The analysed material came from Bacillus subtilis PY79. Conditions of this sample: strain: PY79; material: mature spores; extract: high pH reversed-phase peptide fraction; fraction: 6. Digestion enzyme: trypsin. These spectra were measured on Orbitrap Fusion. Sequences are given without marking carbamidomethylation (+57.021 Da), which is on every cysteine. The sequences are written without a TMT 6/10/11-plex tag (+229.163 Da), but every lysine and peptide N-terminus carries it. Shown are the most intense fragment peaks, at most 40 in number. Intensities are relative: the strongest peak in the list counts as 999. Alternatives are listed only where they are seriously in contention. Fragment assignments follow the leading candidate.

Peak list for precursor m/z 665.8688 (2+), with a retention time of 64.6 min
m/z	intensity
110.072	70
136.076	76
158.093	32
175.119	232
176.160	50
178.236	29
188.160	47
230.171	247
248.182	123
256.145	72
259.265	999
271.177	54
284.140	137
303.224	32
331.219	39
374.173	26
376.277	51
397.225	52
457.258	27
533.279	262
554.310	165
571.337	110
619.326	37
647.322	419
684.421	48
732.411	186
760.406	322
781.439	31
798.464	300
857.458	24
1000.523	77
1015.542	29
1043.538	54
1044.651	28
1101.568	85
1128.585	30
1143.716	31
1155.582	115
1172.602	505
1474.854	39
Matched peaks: y1 175.119, y4 571.337, y5 684.421, y6 798.464, y8 1000.523, b1 331.219, b3 533.279, b4 647.322, b5 760.406, b6 857.458, b7 1043.538, y1-17 158.093, y2-17 271.177, y3-17 457.258, y4-17 554.310, y6-17 781.439, a1 303.224, a4 619.326, a5 732.411, a7 1015.542, internal PW-28 256.145, internal PW 284.140, internal IPW 397.225, intact tag 230.171
Peptide matches:
1) TSDNIPWLR: very high, 99%
Share of listed intensity explained: 56%
Bond coverage: 7 of 8
From protein: Putative sporulation-specific glycosylase YdhD (ydhD, O05495)
Position in protein: 248-256
Species: Bacillus subtilis
Precursor neutral mass: 1329.723 Da
Residues the ladder does not order: S2-D3